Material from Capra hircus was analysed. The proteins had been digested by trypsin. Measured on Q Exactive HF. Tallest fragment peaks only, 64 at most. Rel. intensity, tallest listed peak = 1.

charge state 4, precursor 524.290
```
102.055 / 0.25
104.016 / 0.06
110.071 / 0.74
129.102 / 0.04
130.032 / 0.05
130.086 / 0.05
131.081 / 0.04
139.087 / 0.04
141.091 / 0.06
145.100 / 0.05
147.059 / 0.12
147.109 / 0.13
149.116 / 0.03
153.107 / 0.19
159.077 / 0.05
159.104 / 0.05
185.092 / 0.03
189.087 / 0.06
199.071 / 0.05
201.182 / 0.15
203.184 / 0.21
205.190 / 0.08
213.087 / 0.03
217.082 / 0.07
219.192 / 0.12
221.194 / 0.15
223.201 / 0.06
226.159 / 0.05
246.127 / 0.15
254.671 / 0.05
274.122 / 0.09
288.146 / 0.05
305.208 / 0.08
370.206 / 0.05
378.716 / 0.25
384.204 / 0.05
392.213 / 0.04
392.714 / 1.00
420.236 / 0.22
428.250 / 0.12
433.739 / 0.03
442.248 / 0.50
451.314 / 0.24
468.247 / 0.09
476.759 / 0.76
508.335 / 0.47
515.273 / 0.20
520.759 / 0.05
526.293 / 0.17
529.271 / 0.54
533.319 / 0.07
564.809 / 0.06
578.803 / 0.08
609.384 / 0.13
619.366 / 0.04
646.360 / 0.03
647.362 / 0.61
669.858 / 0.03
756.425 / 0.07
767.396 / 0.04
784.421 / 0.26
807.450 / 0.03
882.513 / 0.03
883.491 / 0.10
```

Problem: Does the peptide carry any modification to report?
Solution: Yes - an iTRAQ 8-plex tag on the N-terminus, propionamide on C6 and an iTRAQ 8-plex tag on K13.

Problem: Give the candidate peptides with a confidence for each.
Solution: (itraq8)-DLNHVC(pam)VISETGK(itraq8) (90%)

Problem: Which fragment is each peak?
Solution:
* 102.06 = immonium E
* 110.07 = immonium H
* 131.08 = int TG-CO
* 159.08 = int TG
* 189.09 = int SE-CO
* 199.07 = int SE-H2O
* 217.08 = int SE
* 226.16 = y1 2+
* 246.13 = int VC(pam)-CO
* 254.67 = y2 2+
* 274.12 = int VC(pam)
* 305.21 = whole tag
* 384.20 = b4-NH3 2+
* 392.71 = b4 2+
* 420.24 = b1
* 433.74 = b5-NH3 2+
* 442.25 = b5 2+
* 451.31 = y1
* 508.34 = y2
* 520.76 = b6-NH3 2+
* 529.27 = b6 2+
* 533.32 = b2
* 578.80 = b7 2+
* 609.38 = y3
* 619.37 = a3
* 647.36 = b3
* 669.86 = b9-H2O 2+
* 756.43 = a4
* 767.40 = b4-NH3
* 784.42 = b4
* 807.45 = y5-H2O
* 883.49 = b5